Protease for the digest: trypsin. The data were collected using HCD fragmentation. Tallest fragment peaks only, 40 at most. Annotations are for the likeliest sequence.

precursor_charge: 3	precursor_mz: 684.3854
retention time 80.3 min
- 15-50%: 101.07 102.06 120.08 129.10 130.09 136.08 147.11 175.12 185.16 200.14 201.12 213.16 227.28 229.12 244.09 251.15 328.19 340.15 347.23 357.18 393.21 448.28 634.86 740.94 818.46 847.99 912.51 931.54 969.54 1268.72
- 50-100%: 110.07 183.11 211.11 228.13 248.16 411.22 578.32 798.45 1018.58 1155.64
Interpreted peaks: 147.11 = y1 +K | 248.16 = y2 +T | 347.23 = y3 +V | 448.28 = y4 +T | 818.46 = y7 +EQI | 931.54 = y8 +L | 1018.58 = y9 +S | 1155.64 = y10 +H | 578.32 = y10++ | 1268.72 = y11 +L | 634.86 = y11++ | 740.94 = y13++ +LV | 798.45 = y14++ +D | 847.99 = y15++ +V | 912.51 = y16++ +E | 969.54 = y17++ +N | 228.13 = b2 +LN | 357.18 = b3 +E | 129.10 = y1-H2O | 130.09 = y1-NH3 | 211.11 = b2-NH3 | 340.15 = b3-NH3 | 200.14 = a2 | 183.11 = internal SL-H2O | 185.16 = internal LV-CO | 201.12 = internal SL | 213.16 = internal LV | 229.12 = internal EV | 244.09 = internal NE | 251.15 = internal LH | 328.19 = internal VDL | 101.07 = imm. Q | 102.06 = imm. E | 110.07 = imm. H
Peptide call: LNEVDLVLHSLEQITVTK
Confidence in the match: 0.99
Mods: none | Chemical formula: C91H155N23O30 | Precursor mass error: +1.6 ppm | Explained intensity: 87% | Bond coverage: 14 of 17 | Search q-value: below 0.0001 | Precursor neutral mass: 2050.134 Da | Stretches of unproven order: L6-V7, E12-I14